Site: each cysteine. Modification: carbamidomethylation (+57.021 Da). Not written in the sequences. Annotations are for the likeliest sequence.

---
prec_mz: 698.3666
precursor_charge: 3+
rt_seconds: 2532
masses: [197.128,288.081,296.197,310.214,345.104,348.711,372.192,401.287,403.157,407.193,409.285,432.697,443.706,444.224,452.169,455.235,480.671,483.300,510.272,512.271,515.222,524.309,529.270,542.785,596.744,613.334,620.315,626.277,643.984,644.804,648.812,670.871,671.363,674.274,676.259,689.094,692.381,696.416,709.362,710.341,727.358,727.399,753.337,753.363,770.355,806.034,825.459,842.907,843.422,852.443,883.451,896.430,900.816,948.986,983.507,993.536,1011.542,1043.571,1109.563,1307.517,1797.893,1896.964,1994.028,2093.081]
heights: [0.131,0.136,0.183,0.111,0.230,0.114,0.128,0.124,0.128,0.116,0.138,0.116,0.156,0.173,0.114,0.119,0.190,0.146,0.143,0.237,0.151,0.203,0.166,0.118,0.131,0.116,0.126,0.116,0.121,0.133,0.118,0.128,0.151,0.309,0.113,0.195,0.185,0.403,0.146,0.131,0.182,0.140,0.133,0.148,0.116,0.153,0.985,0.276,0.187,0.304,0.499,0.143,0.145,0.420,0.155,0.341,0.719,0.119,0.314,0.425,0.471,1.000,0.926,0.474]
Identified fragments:
ion	m/z
y(3)	401.29
y(6)	696.42
y(6)^2	348.71
y(7)	825.46
y(8)	1011.54
y(15)^2	842.91
y(16)	1797.89
y(17)	1896.96
y(17)^2	948.99
y(18)	1994.03
b(2)	197.13
b(3)	296.20
b(4)	409.29
b(5)	524.31
b(9)	852.44
y(8)-H2O	993.54
prec	2093.08
internal DDG	288.08
internal PVI	310.21
internal DDGG	345.10
Possible peptides:
1. VPVIDDGGVMVWESHAILR - secure, 99%
Modifications: none | Formula: C94H149N25O27S | Precursor error: +0.2 ppm | Matched intensity: 51% | Bond coverage: 10 of 18

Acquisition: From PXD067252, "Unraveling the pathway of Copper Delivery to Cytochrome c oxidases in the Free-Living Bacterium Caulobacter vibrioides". The sample under study is from Caulobacter vibrioides NA1000. Sample details: strain: NA1000; material: whole cells. Digestion of the proteins employed trypsin. Acquisition was done on timsTOF Pro.